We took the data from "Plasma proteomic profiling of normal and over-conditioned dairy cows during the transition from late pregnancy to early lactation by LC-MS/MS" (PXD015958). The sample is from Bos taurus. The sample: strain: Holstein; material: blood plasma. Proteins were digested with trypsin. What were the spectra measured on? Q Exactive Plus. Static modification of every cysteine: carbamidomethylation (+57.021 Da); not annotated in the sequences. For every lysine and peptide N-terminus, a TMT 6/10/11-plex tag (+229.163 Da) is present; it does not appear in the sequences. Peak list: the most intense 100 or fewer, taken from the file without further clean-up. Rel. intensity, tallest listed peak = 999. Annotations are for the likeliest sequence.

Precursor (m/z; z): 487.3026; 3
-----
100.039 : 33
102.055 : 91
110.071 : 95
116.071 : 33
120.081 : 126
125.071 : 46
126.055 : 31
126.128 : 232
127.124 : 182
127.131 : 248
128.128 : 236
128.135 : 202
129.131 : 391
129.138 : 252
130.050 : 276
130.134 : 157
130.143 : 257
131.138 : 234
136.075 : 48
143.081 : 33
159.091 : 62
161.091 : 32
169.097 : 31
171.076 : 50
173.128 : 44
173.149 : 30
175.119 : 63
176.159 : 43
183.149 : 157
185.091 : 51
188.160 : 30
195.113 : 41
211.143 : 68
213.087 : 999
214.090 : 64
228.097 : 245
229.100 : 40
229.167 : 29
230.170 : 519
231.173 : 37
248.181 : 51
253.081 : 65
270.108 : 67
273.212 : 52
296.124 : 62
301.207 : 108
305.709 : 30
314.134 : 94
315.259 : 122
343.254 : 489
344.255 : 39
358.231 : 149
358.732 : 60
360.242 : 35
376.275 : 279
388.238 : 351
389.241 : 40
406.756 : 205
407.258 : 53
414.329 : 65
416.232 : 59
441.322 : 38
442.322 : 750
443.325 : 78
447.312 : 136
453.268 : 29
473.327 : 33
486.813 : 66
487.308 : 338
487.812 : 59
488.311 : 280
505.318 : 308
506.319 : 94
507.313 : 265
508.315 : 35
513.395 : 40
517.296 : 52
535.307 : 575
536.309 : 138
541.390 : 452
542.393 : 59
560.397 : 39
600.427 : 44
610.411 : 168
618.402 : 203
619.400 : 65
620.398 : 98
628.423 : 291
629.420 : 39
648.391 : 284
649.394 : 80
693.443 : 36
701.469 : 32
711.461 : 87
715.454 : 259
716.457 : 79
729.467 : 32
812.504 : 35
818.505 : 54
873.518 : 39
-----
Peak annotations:
  376.275 y1
  505.318 y2
  618.402 y3
  715.454 y4
  358.231 y4²⁺
  812.504 y5
  406.756 y5²⁺
  301.207 b1
  388.238 b2
  535.307 b3
  648.391 b4
  487.308 y2-H2O
  517.296 b3-H2O
  273.212 a1
  360.242 a2
  507.313 a3
  620.398 a4
  102.055 imm(E)
  120.081 imm(F)
  230.170 tag ion
  126.128 reporter
  127.124 reporter
  127.131 reporter
  128.128 reporter
  128.135 reporter
  129.131 reporter
  129.138 reporter
  130.134 reporter
  130.143 reporter
  131.138 reporter
  231.173 tag ion isotope
  358.732 y4²⁺ isotope
  389.241 b2 isotope
  407.258 y5²⁺ isotope
  506.319 y2 isotope
  508.315 a3 isotope
  536.309 b3 isotope
  619.400 y3 isotope
  649.394 b4 isotope
  716.457 y4 isotope
Ranking:
1) ASFIPPLEK (99%)
Formula: C64[13C]8H116N12[15N]2O17
Mass error: +0.5 ppm
Explained intensity: 53%